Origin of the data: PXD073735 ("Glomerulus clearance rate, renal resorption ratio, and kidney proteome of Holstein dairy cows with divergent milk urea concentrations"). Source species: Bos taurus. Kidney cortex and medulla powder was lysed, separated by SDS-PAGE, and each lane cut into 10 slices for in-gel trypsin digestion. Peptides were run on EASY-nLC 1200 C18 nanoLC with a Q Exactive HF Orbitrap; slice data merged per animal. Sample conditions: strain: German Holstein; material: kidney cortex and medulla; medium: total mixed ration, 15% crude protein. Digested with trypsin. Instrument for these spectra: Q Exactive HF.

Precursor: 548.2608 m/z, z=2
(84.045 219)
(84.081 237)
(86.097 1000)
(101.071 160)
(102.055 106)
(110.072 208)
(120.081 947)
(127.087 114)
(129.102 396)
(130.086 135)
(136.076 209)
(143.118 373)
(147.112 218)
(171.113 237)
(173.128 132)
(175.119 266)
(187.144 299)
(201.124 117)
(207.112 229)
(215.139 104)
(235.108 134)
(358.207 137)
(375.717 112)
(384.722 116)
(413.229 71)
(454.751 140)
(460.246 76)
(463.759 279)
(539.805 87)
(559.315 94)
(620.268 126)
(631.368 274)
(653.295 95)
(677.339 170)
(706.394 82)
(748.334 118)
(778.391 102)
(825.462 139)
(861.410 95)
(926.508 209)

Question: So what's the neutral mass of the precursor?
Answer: The m/z less the proton mass (1.00728), all multiplied by 2, is 1094.507 Da.

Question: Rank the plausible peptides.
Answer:
1. FSLQDM[+15.9949]PNK (prob. 0.99)

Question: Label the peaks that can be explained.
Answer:
84.05  immonium Q-NH3
84.08  immonium K-NH3
86.10  immonium L/I
101.07  immonium Q
120.08  immonium F
129.10  y1-H2O
130.09  y1-NH3
147.11  y1
207.11  a2
235.11  b2
358.21  y3
620.27  y5
748.33  y6
861.41  y7

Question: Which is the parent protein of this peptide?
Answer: UDP-glucose 6-dehydrogenase (UGDH, P12378), residues 482 to 490.

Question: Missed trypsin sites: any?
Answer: No missed cleavages.

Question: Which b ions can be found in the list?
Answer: b2.